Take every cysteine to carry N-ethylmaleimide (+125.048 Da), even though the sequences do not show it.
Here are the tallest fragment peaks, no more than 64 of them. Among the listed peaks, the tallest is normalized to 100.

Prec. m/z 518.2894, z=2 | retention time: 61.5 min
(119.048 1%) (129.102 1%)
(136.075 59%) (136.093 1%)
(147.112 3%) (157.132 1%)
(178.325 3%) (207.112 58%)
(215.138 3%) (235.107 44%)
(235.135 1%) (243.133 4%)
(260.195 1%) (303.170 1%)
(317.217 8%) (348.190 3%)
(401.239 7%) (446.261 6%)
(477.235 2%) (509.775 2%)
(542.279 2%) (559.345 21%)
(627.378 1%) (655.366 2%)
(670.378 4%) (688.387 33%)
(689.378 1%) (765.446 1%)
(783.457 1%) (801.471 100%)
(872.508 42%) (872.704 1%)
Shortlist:
1) YALELEGLK 0.99
Mods: none | Formula: C48H78N10O15 | Theoretical neutral mass: 1034.5648 Da | Mass error: -0.5 ppm | Explained intensity: 96% | Backbone bonds with an ion: 8 of 8 | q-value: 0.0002 | Observed mass: 1034.564 Da | Residues the ladder does not order: none
Fragment annotation: y1 = 147.11 | y2 = 260.20 | y3 = 317.22 | y4 = 446.26 | y5 = 559.35 | y6 = 688.39 | y7 = 801.47 | y7²⁺ = 401.24 | y8 = 872.51 | b2 = 235.11 | b3 = 348.19 | b4 = 477.24 | y1-H2O = 129.10 | y6-H2O = 670.38 | y7-H2O = 783.46 | a2 = 207.11 | parent-NH3²⁺ = 509.78 | LE-CO internal = 215.14 | LE internal = 243.13 | imm. Y = 136.08

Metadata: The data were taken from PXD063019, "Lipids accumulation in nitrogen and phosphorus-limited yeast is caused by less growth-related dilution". Species in the dataset: Yarrowia lipolytica and Rhodotorula toruloides. Recorded for this sample: strain: IFO0880; material: cells; method: label-free data-dependent acquisition, Orbitrap Fusion Lumos. Peptides were produced with trypsin as the protease. Fragmentation mode: HCD.